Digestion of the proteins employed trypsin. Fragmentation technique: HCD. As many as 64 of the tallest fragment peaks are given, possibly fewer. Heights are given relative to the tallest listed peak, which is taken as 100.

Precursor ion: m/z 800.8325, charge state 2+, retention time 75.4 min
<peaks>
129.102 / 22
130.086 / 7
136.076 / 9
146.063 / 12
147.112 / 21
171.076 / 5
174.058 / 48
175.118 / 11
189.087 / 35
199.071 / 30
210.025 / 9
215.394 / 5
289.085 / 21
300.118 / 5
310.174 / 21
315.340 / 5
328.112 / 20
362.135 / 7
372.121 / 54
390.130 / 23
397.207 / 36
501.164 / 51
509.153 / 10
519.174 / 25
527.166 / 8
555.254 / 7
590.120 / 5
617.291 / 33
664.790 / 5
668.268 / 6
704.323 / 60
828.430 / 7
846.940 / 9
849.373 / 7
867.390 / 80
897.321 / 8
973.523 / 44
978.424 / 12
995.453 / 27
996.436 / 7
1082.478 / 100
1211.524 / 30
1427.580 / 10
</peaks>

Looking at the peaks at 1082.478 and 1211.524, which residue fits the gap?
The residue matching the gap of 129.046 is glutamate (E), residue mass 129.043.

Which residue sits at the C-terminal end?
Lysine, K.

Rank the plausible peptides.
(ac)-MDTESQYSGYSYK, confident, 99%

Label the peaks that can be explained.
| m/z | ion |
|---|---|
| 147.112 | y1 +K |
| 310.174 | y2 +Y |
| 397.207 | y3 +S |
| 617.291 | y5 +GY |
| 704.323 | y6 +S |
| 867.390 | y7 +Y |
| 995.453 | y8 +Q |
| 1082.478 | y9 +S |
| 1211.524 | y10 +E |
| 1427.580 | y12 +DT |
| 174.058 | b1 +(ac)-M |
| 289.085 | b2 +D |
| 390.130 | b3 +T |
| 519.174 | b4 +E |
| 897.321 | b7 +SQY |
| 129.102 | y1-H2O |
| 130.086 | y1-NH3 |
| 849.373 | y7-H2O |
| 978.424 | y8-NH3 |
| 372.121 | b3-H2O |
| 501.164 | b4-H2O |
| 146.063 | a1 |
| 362.135 | a3 |
| 136.076 | imm(Y) |